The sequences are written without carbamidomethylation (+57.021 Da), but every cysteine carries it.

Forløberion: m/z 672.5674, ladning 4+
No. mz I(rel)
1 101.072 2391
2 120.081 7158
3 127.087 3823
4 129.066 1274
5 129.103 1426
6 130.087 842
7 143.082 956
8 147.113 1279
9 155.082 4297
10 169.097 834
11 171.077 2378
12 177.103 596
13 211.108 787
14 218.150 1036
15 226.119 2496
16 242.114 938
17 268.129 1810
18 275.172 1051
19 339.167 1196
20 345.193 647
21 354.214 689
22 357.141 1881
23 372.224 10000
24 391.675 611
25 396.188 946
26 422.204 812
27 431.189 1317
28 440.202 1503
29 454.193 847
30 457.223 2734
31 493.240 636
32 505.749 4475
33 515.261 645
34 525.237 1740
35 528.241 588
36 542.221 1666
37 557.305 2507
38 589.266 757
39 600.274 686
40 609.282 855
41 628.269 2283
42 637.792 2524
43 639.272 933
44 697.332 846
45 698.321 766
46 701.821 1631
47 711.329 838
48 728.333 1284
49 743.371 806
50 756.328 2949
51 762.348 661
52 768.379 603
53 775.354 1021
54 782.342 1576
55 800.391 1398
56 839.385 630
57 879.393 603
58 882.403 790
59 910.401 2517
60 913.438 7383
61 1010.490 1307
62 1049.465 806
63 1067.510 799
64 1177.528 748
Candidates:
1. GAP[Oxidation]GDRGEPGPP[Oxidation]GPAGFAGPP[Oxidation]GADGQPGAK | 65%
Fragment matches:
147.113  y1 +K
218.150  y2 +A
275.172  y3 +G
372.224  y4 +P
557.305  y6 +GQ
743.371  y8 +AD
800.391  y9 +G
913.438  y10 +P[Oxidation]
457.223  y10^2
1010.490  y11 +P
505.749  y11^2
1067.510  y12 +G
129.066  b2 +GA
242.114  b3 +P[Oxidation]
756.328  b8
910.401  b10 +PG
1177.528  b13 +PP[Oxidation]G
589.266  b13^2
637.792  b14^2 +P
701.821  b16^2 +AG
775.354  b17^2 +F
839.385  b19^2 +AG
129.103  y1-H2O
130.087  y1-NH3
354.214  y4-H2O
879.393  b20-NH3^2
101.072  a2
728.333  a8
882.403  a10
127.087  int(PG-CO)
143.082  int(P[Oxidation]G-CO)
155.082  int(PG)
169.097  int(PA)
171.077  int(P[Oxidation]G)
211.108  int(PP[Oxidation])
226.119  int(QP)
268.129  int(GPP[Oxidation])
339.167  int(P[Oxidation]GPA)
357.141  int(AP[Oxidation]GD)
396.188  int(P[Oxidation]GPAG)
422.204  int(PGPP[Oxidation]G)
454.193  int(PP[Oxidation]GAD)
493.240  int(PP[Oxidation]GPAG)
542.221  int(P[Oxidation]GADGQ)
628.269  int(P[Oxidation]GDRGE)
120.081  imm(F)

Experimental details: The sample material stems from Homo sapiens. Recorded for this sample: material: anterior tibialis tendon; extract: fascicle (laser capture). The peptides come from proteins digested with trypsin. Source instrument: Q Exactive.